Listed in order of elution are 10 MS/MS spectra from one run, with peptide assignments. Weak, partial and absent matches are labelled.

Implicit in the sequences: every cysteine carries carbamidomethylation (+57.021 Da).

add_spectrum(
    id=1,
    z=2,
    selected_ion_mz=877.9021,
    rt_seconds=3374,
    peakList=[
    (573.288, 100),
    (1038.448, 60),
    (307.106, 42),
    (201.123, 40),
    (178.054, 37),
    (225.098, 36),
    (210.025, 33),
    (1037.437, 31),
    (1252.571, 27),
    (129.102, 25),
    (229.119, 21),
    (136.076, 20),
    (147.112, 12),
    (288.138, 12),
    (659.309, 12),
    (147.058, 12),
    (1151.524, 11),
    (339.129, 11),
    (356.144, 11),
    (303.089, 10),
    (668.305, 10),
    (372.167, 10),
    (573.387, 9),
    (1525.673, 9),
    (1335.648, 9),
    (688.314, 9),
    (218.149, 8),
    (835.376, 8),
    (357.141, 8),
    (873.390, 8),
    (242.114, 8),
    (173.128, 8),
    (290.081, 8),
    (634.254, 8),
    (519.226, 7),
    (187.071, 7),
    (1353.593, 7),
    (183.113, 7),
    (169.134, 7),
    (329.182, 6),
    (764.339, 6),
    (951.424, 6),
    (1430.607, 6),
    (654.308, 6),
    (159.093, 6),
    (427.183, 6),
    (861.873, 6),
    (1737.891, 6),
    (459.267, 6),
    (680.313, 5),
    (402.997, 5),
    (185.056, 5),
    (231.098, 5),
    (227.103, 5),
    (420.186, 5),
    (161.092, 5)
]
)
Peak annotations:
- 573.288: y5
- 1038.448: y9 13C
- 201.123: a2
- 1037.437: y9
- 129.102: y1-H2O
- 229.119: b2
- 147.112: y1
- 356.144: int. PEE
- 668.305: y12-NH3++
- 688.314: y6
- 218.149: y2
- 835.376: y7
- 519.226: y9++
- 329.182: y3-H2O
- 427.183: int. PEEA
Candidate: VEDGTTISDFDPEEAK via the M+2 peak
ID confidence: 90%
Theoretical neutral mass: 1751.7738 Da

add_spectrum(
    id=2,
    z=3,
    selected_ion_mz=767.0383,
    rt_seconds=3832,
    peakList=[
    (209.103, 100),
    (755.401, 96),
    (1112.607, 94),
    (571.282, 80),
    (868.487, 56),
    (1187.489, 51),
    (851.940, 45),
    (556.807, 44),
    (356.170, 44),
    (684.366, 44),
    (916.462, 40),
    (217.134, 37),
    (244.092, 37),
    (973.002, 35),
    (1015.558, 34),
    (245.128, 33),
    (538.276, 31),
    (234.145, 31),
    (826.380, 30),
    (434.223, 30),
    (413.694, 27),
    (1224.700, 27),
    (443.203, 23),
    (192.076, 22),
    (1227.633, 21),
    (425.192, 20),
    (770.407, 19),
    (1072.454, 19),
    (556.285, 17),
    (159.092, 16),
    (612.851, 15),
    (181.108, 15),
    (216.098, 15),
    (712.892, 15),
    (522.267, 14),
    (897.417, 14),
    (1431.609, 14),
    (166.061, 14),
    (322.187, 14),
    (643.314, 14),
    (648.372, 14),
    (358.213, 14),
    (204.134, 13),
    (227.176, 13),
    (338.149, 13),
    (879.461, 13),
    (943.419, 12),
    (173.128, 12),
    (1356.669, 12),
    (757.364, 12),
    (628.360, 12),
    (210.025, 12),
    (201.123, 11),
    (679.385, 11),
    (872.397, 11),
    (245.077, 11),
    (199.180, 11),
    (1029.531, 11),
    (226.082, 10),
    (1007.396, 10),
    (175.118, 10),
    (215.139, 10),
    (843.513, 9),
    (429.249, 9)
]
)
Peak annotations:
- 209.103: b2
- 755.401: y7
- 1112.607: y10
- 571.282: y5
- 868.487: y8
- 1187.489: b11
- 556.807: y10++
- 356.170: b3
- 684.366: y6
- 217.134: int. PF-CO
- 1015.558: y9
- 245.128: int. PF
- 538.276: b5-H2O
- 234.145: y2
- 434.223: y4
- 443.203: b4
- 1227.633: y11
- 425.192: b4-H2O
- 1072.454: b10
- 556.285: b5
- 181.108: a2
- 1431.609: b13
- 322.187: int. AIH
- 643.314: b6
- 358.213: int. PFI
- 943.419: b9
- 173.128: int. SI-CO
- 1356.669: y12
- 757.364: b7
- 201.123: int. SI
- 872.397: b8
- 245.077: int. ED
- 429.249: int. PFIA
Candidate: AHFSISNS[Formyl]AEDPFIAIHAESK
ID confidence: 75%
Other candidates: another sequence or form, 25%

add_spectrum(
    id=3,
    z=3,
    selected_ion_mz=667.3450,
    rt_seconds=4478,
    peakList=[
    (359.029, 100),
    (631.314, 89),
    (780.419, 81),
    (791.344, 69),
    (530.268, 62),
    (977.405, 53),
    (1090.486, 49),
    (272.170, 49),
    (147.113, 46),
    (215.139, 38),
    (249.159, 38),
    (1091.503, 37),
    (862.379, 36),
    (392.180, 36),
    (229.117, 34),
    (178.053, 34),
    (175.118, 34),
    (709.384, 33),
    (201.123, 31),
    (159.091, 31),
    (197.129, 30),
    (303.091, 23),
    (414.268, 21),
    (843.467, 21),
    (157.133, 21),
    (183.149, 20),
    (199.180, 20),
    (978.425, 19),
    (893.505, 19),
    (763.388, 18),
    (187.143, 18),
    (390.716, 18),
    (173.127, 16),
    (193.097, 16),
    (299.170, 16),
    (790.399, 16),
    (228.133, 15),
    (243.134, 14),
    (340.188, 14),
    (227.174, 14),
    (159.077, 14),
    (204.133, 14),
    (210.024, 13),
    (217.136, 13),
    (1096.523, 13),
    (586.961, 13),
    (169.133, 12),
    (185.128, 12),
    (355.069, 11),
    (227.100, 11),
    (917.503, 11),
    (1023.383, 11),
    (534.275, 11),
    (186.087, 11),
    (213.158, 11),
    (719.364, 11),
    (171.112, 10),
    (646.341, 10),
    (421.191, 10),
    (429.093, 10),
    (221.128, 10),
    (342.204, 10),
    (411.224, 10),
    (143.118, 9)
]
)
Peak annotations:
- 631.314: y6
- 791.344: y7
- 530.268: y5
- 977.405: y9
- 272.170: y2
- 862.379: y8
- 175.118: y1
- 183.149: a2
- 763.388: b15++
- 299.170: int. NAI
- 340.188: b3
- 411.224: int. PEIA
Candidate: LPEIAKNAIADACTGSNPR via the M+2 peak
ID confidence: 95%
Theoretical neutral mass: 1997.0000 Da

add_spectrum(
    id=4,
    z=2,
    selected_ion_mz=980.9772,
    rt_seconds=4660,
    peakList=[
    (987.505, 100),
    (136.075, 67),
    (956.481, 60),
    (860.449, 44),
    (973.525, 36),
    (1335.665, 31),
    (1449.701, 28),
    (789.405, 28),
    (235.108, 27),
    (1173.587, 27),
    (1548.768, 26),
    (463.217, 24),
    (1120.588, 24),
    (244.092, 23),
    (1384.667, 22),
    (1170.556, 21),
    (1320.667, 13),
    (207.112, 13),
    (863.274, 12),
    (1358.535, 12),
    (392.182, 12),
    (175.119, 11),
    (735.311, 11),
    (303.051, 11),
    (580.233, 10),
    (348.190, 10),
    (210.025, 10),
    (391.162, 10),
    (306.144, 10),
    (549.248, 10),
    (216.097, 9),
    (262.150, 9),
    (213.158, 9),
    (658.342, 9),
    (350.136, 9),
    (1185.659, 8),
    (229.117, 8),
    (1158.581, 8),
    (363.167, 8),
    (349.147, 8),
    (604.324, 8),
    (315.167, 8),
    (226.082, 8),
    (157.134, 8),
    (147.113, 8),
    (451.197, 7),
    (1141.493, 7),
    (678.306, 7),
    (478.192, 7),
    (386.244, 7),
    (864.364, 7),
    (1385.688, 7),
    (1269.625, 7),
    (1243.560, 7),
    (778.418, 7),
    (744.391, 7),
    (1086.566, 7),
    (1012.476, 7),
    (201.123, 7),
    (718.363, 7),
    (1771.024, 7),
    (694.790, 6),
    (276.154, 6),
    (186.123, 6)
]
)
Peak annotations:
- 136.075: imm. Y
- 956.481: y9-NH3
- 860.449: y8
- 973.525: y9
- 1335.665: y12
- 789.405: y7
- 235.108: b2
- 1120.588: y10
- 207.112: a2
- 363.167: int. FSQ
- 349.147: b3
- 604.324: y5
- 147.113: y1
- 478.192: b4
- 718.363: y6
- 276.154: y2
Candidate: AYNEFSQFIAANNTLEK via the M+1 peak
ID confidence: 99%
Theoretical neutral mass: 1958.9374 Da

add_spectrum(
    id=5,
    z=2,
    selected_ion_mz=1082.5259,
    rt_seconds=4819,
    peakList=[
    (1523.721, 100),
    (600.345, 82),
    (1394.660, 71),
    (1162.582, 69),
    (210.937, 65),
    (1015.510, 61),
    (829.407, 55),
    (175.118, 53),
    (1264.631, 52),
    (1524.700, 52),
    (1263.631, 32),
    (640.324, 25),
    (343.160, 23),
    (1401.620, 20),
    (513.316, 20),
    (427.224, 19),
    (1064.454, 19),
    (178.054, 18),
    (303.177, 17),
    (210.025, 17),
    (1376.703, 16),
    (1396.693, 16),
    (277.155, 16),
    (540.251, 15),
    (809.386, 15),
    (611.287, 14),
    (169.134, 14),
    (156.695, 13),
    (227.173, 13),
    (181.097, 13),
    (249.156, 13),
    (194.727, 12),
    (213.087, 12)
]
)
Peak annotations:
- 1523.721: y14
- 600.345: y6
- 1394.660: y13
- 1162.582: y11
- 1015.510: y10
- 829.407: y8
- 175.118: y1
- 1264.631: y12 13C
- 1263.631: y12
- 640.324: b6
- 343.160: b3
- 513.316: y5
- 303.177: y3
- 213.087: int. DP
Candidate: INDPTVEMTFSVNDSPLAGR via the M+1 peak
ID confidence: 99%
Theoretical neutral mass: 2162.0314 Da

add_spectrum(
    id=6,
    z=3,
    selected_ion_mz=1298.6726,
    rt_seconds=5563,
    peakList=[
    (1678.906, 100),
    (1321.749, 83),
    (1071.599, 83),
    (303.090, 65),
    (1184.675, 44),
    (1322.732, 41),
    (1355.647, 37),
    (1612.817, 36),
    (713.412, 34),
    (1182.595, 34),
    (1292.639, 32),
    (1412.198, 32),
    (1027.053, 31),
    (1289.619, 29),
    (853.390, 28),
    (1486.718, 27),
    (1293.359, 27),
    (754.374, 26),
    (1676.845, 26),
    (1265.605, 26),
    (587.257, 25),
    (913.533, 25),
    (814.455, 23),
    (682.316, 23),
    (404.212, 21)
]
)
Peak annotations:
- 1678.906: y16
- 1321.749: y13
- 1071.599: y11
- 1184.675: y12
- 713.412: y7
- 1292.639: precursor-NH3+++
- 1027.053: y19++
- 587.257: b5
- 913.533: y9
- 814.455: y8
- 404.212: y4
Candidate: ELNETLANEKPNCDVIICTPFIHLASVTPLVDAAK via the M+1 peak
ID confidence: 55%
Other candidates: ELNETLAN[Deamidated]EKPNCDVIICTPFIHLASVTPLVDAAK, 15%; ELNETLANEKPN[Deamidated]CDVIICTPFIHLASVTPLVDAAK, 15%; another sequence or form, 15%
Either deamidation, or the instrument picked a heavier isotope.

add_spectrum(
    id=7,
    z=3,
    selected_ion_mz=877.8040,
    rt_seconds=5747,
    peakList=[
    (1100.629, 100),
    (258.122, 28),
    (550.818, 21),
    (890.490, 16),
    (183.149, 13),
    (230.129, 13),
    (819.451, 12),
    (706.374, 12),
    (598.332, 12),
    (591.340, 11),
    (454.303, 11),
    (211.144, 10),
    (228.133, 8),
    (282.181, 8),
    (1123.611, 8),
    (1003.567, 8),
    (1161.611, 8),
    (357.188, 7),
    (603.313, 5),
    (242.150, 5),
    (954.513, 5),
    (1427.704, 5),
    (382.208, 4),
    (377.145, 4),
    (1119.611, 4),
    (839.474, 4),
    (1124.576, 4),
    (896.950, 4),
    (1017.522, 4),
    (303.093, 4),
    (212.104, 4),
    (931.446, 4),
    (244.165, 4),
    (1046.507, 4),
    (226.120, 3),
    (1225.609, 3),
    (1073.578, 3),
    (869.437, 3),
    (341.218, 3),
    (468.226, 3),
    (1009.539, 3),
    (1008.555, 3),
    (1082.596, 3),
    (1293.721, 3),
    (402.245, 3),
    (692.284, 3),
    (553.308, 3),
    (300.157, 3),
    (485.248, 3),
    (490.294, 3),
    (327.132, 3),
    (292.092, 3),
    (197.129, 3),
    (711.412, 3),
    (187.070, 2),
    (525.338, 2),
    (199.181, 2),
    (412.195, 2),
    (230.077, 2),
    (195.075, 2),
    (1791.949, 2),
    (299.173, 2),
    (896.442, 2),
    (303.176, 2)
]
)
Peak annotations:
- 1100.629: y10
- 258.122: b2
- 550.818: y10++
- 890.490: y8
- 183.149: int. PL-CO
- 230.129: a2
- 819.451: y7
- 706.374: y6
- 598.332: b5
- 591.340: y5
- 454.303: int. VQLL
- 211.144: int. PL
- 228.133: int. VQ
- 282.181: int. PLA
- 1003.567: y9
- 357.188: b3
- 242.150: int. QL
- 377.145: int. FDN
- 839.474: b7
- 1073.578: y19++
- 341.218: int. VQL
- 468.226: b4-NH3
- 485.248: b4
- 490.294: y4
- 197.129: int. VP
- 711.412: b6
- 230.077: int. DN
Candidate: WAVQLLQSEFDNVPLALDTTNKK via the M+1 peak
ID confidence: 85%
Other candidates: WAVQLLQSEFDN[Deamidated]VPLALDTTNKK, 15%
Either deamidation, or the instrument picked a heavier isotope.
Theoretical neutral mass: 2629.3752 Da

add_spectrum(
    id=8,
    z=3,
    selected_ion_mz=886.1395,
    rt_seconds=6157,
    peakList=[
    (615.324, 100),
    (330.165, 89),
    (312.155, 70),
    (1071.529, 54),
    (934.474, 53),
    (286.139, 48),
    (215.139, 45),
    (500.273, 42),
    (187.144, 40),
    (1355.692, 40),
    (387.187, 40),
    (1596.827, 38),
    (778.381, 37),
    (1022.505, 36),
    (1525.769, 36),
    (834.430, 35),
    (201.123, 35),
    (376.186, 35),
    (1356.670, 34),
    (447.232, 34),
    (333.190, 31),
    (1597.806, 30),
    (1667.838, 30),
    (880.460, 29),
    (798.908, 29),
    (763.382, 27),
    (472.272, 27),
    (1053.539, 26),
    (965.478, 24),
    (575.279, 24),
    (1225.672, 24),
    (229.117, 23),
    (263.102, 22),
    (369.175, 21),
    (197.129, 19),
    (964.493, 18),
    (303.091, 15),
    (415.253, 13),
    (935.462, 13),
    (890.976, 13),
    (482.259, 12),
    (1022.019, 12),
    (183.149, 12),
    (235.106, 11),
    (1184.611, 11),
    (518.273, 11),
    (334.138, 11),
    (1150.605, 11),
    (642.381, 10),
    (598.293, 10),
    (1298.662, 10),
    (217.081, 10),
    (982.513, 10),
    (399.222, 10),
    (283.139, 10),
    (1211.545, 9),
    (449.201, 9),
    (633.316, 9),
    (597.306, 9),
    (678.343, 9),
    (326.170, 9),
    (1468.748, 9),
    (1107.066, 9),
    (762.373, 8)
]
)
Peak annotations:
- 615.324: y5
- 330.165: b3
- 312.155: b3-H2O
- 1071.529: y9
- 934.474: y8
- 286.139: int. DLG
- 215.139: b2
- 500.273: b5
- 187.144: a2
- 1355.692: y12
- 387.187: int. TDLG
- 1596.827: y15
- 778.381: y6
- 1525.769: y14
- 834.430: y16++
- 201.123: int. DL-CO
- 376.186: int. IDF
- 447.232: y3
- 333.190: y2
- 1667.838: y16
- 798.908: y15++
- 763.382: y14++
- 472.272: a5
- 229.117: int. DL
- 263.102: int. DF
- 197.129: b2-H2O
- 964.493: y18++
- 890.976: y17++
- 482.259: b5-H2O
- 1022.019: y19++
- 235.106: int. DF-CO
- 1184.611: y10
- 518.273: y4
- 598.293: y5-NH3
- 1298.662: y11
- 217.081: int. TD
- 399.222: int. DLGI
- 283.139: int. PAN
- 678.343: y12++
- 1468.748: y13
- 1107.066: y21++
Candidate: ITDLGIDFLAAGIGNIHGVYPANWK via the M+1 peak
ID confidence: 99%
Theoretical neutral mass: 2654.3857 Da

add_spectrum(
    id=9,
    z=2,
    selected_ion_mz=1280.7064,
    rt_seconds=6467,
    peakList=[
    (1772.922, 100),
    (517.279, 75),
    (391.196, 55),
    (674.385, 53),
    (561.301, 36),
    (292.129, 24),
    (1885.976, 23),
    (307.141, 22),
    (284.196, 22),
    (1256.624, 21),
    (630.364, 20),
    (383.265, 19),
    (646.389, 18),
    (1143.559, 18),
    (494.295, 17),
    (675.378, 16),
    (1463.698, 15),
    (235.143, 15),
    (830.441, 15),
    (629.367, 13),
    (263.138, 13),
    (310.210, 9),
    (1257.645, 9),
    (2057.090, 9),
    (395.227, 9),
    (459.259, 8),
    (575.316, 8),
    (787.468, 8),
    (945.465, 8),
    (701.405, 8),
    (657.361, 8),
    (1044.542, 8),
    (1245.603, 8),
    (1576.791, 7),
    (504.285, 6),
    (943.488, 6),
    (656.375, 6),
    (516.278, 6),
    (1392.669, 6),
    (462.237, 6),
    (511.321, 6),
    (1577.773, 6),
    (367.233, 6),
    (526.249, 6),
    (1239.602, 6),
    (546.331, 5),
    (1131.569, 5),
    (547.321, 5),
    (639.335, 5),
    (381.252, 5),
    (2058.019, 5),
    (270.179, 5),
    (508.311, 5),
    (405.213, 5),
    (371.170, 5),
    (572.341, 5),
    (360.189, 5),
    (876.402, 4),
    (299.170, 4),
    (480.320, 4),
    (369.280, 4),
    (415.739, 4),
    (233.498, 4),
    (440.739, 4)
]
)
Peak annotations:
- 1772.922: y16
- 517.279: y4
- 391.196: b3
- 674.385: b6
- 561.301: b5
- 292.129: int. YQ
- 1885.976: y17
- 307.141: y2
- 284.196: int. IGI
- 630.364: y5
- 646.389: a6
- 1463.698: y13
- 235.143: a2
- 830.441: y7
- 263.138: b2
- 310.210: int. IPV
- 787.468: b7
- 945.465: y8
- 701.405: y6
- 657.361: b6-NH3
- 1044.542: y9
- 1245.603: y11
- 1576.791: y14
- 504.285: b4
- 656.375: b6-H2O
- 1392.669: y12
- 1131.569: y10
- 405.213: int. YQI
- 299.170: int. QIG
Candidate: VYQIGIIPVIAFNSVDEALPLCK via the M+1 peak
ID confidence: 99%
Theoretical neutral mass: 2558.3818 Da

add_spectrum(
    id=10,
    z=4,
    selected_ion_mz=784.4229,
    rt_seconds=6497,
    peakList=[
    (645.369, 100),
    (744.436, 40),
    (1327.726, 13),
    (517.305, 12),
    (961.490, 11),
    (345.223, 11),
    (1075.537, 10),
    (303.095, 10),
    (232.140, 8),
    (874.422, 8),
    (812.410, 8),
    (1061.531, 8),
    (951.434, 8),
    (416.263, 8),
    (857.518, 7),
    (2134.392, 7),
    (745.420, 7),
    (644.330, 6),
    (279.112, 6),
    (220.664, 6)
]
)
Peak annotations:
- 645.369: y7
- 744.436: y8
- 1327.726: y13
- 517.305: y5
- 345.223: y3
- 232.140: y2
- 874.422: b8
- 416.263: y4
- 857.518: y9
Candidate: TEPYAQALVSVINEYKPEIMLVGATAIGR via the M+1 peak
ID confidence: 85%
Other candidates: another sequence or form, 15%
Theoretical neutral mass: 3132.6529 Da

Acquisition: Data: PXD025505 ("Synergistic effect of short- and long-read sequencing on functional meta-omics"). Experimental condition: organism: human gut metagenome; material: feces; clinical group: healthy; extract: protein fraction from sequential DNA/RNA/protein extraction, in-gel tryptic digest. Enzyme: trypsin. The mass spectrometer was Q Exactive HF.